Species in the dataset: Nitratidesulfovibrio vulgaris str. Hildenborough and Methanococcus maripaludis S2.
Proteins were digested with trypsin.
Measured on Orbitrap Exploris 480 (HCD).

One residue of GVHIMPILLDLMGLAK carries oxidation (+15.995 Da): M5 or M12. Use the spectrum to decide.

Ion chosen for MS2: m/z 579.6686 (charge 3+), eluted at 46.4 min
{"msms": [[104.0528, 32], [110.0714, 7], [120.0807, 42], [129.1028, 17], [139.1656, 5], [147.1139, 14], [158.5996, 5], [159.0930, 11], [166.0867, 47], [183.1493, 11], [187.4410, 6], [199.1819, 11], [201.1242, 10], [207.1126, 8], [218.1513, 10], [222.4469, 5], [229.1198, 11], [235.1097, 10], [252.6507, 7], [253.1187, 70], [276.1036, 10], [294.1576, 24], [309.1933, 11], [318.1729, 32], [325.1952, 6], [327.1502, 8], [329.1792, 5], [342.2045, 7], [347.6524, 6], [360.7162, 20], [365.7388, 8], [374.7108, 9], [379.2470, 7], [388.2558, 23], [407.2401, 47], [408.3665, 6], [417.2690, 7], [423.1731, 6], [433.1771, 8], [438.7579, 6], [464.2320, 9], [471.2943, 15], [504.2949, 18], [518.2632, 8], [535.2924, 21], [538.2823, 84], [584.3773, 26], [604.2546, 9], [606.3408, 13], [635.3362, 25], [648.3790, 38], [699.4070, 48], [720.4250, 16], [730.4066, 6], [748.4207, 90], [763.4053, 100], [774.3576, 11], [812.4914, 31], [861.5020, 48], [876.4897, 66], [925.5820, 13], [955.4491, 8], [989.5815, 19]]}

Ion evidence (b5 at 538.2823, b7 at 748.4207 and y7 at 763.4053) fits M12, not M5. Modification site M12, peptide GVHIMPILLDLM(+15.99)GLAK.

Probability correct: 99%
Peak identities:
763.4053,y7
748.4207,b7
538.2823,b5
876.4897,y8
861.5020,b8
699.4070,y7-CH4SO
407.2401,b4
648.3790,y6
318.1729,b6^2
104.0528,imm M
812.4914,y8-CH4SO
584.3773,y6-CH4SO
635.3362,b6
294.1576,b3
388.2558,y4
535.2924,y5
989.5815,y9
129.1028,a2
720.4250,a7
471.2943,y5-CH4SO
147.1139,y1
925.5820,y9-CH4SO
229.1198,internal LD
201.1242,y2-NH3
218.1513,y2
374.7108,b7^2
433.1771,internal DLM(+15.99)G
518.2632,y5-NH3
110.0714,imm H
379.2470,a4
342.2045,internal LLD
730.4066,b7-H2O